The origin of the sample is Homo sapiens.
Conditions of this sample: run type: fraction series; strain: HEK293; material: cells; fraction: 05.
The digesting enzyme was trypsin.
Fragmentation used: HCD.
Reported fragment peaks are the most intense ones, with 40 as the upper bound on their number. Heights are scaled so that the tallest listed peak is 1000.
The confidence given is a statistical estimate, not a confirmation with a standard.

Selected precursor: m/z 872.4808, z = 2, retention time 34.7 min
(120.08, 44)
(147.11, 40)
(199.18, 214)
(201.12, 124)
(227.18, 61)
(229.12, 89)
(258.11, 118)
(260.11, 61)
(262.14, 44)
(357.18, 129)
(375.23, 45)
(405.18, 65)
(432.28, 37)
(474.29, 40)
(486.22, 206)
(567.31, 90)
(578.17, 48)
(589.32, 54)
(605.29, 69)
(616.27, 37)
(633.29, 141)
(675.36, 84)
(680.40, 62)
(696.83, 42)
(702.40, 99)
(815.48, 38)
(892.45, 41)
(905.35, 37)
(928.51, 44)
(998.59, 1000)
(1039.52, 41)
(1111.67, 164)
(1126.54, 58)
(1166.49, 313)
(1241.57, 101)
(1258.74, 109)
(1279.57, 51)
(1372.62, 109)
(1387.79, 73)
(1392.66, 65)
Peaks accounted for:
  147.11 y1 +K
  432.28 y4 +ITA
  675.36 y6 +N(deam)Q
  998.59 y9 +PLI
  1111.67 y10 +I
  1258.74 y11 +F
  1387.79 y12 +E
  229.12 b2 +DL
  357.18 b3 +Q
  486.22 b4 +E
  633.29 b5 +F
  616.27 b5-NH3
  201.12 a2
  605.29 a5
  199.18 int LI-CO
  227.18 int LI
  258.11 int QE
  405.18 int QEF
  567.31 int PLIN(deam)Q
  680.40 int PLIN(deam)QI
  120.08 imm. F
Suggested sequence: DLQEFIPLIN(deam)QITAK (50%); DLQEFIPLINQ(deam)ITAK (45%)